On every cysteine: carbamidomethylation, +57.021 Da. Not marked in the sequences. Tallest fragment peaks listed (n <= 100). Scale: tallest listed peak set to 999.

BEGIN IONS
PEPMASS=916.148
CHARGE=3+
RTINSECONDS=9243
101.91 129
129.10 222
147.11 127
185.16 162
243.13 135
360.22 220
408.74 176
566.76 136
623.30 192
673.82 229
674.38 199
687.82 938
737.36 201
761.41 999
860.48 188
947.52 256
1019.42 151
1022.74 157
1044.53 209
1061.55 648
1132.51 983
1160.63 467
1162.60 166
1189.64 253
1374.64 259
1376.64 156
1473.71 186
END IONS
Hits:
* KALEEM(+15.99)DEGILEVLVNSVSSVQNVK: 0.99
Molecular formula: C117H200N30O43S; Theoretical neutral mass: 2745.4106 Da; Explained intensity: 82%; Precursor neutral mass: 2745.422 Da; Order taken from the database: K1-G9, S20-Q22, N23-V24
Annotated peaks: 761.41 = y7; 1132.51 = b10; 687.82 = b12++; 1061.55 = y10; 1160.63 = y11; 1374.64 = b12; 947.52 = y9; 129.10 = y1-H2O; 360.22 = y3; 1044.53 = y10-NH3; 737.36 = b13++; 674.38 = y6; 623.30 = b11++; 860.48 = y8; 1473.71 = b13; 1019.42 = b9; 566.76 = b10++; 243.13 = LE internal; 147.11 = y1

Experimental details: The sample under study is from Nautilia sp. PV-1. The study examines how hydrostatic pressure affects protein expression in a piezophilic, thermophilic, chemolithoautotrophic deep-sea vent bacterium. Cells were grown in a high-pressure continuous culture at high pressure (20 MPa) and low pressure, and in low-pressure batch culture, and compared by label-free spectral-counting proteomics with two biological and two technical replicates. Conditions of this sample: strain: PV-1; material: cells; genome: NZ_CP026530. Peptides were produced with trypsin as the protease. Instrument = Q Exactive HF.